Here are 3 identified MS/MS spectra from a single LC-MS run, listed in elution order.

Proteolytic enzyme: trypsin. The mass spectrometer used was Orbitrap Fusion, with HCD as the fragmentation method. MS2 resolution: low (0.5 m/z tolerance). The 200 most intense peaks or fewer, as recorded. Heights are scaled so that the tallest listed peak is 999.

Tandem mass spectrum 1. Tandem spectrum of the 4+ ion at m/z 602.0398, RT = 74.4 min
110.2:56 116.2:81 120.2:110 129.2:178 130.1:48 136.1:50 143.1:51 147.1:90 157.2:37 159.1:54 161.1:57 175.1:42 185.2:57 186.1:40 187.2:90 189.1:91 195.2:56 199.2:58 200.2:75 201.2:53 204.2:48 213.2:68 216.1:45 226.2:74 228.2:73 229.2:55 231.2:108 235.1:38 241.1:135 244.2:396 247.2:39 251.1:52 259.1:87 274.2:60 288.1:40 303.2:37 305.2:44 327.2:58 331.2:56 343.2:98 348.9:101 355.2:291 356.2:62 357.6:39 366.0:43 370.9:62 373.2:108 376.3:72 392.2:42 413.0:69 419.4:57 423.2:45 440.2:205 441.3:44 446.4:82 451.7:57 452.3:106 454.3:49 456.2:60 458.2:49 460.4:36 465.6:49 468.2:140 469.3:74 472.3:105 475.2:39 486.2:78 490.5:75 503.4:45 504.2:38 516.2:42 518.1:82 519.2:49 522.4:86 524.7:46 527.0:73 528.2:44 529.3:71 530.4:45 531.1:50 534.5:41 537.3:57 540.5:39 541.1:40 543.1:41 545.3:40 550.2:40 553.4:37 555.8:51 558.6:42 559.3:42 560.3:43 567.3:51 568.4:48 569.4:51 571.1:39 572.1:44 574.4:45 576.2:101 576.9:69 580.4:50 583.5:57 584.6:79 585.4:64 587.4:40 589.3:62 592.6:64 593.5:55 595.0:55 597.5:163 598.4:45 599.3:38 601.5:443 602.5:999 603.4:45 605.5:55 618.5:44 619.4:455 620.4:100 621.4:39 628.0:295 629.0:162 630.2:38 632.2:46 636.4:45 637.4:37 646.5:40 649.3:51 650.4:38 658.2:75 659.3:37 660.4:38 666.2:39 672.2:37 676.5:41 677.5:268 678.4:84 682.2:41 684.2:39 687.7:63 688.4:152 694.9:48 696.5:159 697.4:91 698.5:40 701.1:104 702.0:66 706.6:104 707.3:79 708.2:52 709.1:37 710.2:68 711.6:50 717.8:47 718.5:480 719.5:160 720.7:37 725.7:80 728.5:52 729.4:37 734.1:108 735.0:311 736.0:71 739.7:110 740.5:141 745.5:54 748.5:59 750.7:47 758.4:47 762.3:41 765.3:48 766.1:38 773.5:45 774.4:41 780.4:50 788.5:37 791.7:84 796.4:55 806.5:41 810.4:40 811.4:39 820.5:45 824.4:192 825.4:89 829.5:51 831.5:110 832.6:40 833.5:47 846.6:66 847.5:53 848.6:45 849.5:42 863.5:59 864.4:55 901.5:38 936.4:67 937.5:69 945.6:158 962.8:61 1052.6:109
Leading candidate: STVGHDLNLDVCSKCHPFFTGK 0.90
Precursor neutral mass: 2404.130 Da
Assigned peaks:
735.0 y13^2 or b20^3
628.0 y11^2 or b12^2
677.5 y12^2
824.4 b8
129.2 y1-H2O
696.5 y6
120.2 F immonium
1052.6 b10
452.3 y4
576.2 b11^2 or y10^2
697.4 y6 iso1
189.1 b2
147.1 y1
825.4 b8 iso1
937.5 b9
936.4 y8
110.2 H immonium
204.2 y2
833.5 y7
305.2 y3

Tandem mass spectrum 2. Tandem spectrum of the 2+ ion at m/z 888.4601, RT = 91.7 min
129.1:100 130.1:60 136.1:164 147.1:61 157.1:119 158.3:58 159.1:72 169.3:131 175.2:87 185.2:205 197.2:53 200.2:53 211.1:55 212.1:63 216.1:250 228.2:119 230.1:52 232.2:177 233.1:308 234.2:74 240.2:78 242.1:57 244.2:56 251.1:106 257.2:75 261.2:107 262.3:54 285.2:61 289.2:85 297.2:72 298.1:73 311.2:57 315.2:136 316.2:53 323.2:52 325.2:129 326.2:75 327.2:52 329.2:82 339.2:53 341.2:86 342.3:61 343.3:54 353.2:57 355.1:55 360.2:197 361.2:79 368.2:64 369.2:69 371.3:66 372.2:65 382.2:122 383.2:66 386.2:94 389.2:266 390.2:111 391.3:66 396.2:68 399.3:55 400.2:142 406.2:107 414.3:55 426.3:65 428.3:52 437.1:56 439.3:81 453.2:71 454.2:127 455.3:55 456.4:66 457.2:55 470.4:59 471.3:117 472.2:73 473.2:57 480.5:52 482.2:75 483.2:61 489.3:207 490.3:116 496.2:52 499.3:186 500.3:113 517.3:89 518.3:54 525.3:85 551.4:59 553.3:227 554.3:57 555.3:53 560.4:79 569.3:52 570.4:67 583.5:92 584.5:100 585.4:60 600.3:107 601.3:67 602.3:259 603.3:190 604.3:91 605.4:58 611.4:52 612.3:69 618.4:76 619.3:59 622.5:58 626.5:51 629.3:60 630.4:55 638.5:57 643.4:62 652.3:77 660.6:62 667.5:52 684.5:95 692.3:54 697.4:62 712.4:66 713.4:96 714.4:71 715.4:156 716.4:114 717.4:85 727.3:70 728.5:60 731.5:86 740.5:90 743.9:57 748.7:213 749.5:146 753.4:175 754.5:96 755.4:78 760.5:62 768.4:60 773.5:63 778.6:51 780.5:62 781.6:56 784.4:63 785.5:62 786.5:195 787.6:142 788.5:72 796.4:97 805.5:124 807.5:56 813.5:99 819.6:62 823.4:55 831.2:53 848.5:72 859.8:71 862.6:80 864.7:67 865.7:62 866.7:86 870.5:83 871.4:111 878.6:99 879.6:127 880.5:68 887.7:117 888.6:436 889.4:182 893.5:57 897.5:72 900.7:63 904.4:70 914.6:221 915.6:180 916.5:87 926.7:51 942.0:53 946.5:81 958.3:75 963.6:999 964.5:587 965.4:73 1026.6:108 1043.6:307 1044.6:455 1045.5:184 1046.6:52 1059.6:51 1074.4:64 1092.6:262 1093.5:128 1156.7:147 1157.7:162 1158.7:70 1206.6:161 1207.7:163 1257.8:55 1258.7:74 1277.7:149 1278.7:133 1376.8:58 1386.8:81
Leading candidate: ALSQVANEPITVFCAGR 0.90
Precursor neutral mass: 1774.906 Da
Assigned peaks:
963.6 y9
964.5 y9 iso1
389.2 y4-NH3
1092.6 y10
553.3 y5 or b6-NH3
185.2 b2
499.3 b5
232.2 y2
753.4 y7
1206.6 y11
1277.7 y12
400.2 b4
1278.7 y12 iso1
1093.5 y10 iso1
879.6 parent-H2O^2
382.2 b4-H2O
157.1 y1-H2O or a2
471.3 a5
406.2 y4
813.5 b8
796.4 b8-NH3 or y15^2
754.5 y7 iso1
684.5 b7
175.2 y1
946.5 y9-NH3
652.3 y6
848.5 y8-H2O
570.4 b6
285.2 y3-H2O
1376.8 y13
893.5 b9-NH3
244.2 a3
667.5 b7-NH3

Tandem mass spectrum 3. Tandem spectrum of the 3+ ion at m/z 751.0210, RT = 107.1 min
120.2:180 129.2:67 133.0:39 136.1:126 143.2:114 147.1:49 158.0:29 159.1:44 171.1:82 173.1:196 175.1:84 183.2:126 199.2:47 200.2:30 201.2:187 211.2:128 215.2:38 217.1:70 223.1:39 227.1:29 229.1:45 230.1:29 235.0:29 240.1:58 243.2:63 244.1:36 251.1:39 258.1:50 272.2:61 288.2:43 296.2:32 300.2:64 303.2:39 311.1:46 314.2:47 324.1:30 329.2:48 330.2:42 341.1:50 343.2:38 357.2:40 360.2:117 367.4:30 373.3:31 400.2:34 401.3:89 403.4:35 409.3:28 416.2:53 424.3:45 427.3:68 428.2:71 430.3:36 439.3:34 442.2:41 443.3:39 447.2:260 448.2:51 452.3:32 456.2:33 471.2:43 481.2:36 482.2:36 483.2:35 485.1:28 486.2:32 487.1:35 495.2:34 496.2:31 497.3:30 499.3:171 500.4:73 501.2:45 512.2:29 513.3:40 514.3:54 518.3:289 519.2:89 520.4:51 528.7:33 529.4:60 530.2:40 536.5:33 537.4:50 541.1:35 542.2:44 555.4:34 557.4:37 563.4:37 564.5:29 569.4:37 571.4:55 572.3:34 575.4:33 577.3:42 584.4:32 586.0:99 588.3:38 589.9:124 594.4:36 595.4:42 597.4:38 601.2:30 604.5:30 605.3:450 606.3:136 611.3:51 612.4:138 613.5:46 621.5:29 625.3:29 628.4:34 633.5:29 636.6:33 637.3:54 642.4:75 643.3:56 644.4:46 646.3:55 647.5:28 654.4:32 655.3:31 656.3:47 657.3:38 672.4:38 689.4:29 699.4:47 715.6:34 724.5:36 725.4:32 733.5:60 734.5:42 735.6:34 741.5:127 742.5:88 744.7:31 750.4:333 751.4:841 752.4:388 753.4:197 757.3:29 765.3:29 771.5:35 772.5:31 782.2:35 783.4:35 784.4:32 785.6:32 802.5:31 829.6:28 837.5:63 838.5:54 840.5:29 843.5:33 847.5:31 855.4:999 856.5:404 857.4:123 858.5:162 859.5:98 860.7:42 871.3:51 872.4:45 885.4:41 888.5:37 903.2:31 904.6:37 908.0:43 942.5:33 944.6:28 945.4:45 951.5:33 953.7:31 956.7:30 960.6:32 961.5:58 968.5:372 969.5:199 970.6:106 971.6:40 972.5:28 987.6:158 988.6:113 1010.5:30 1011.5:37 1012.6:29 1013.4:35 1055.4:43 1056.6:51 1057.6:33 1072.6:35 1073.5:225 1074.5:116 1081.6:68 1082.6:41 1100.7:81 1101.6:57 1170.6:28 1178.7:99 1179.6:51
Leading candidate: AVEQALEDNCPLICFSASGGAR 0.90
Precursor neutral mass: 2250.041 Da
Assigned peaks:
855.4 y9
605.3 y7
968.5 y10
518.3 y6
447.2 y5
1073.5 b10
969.5 y10 iso1
120.2 F immonium
499.3 b5
858.5 b16-H2O^2
612.4 b6
606.3 y7 iso1
741.5 b7 or b14-H2O^2
589.9 y12^2
360.2 y4
1074.5 b10 iso1
143.2 a2
1178.7 y12
586.0 b11^2
519.2 y6 iso1
175.1 y1
171.1 b2
300.2 b3
1179.6 y12 iso1
448.2 y5 iso1
613.5 b6 iso1
1170.6 b11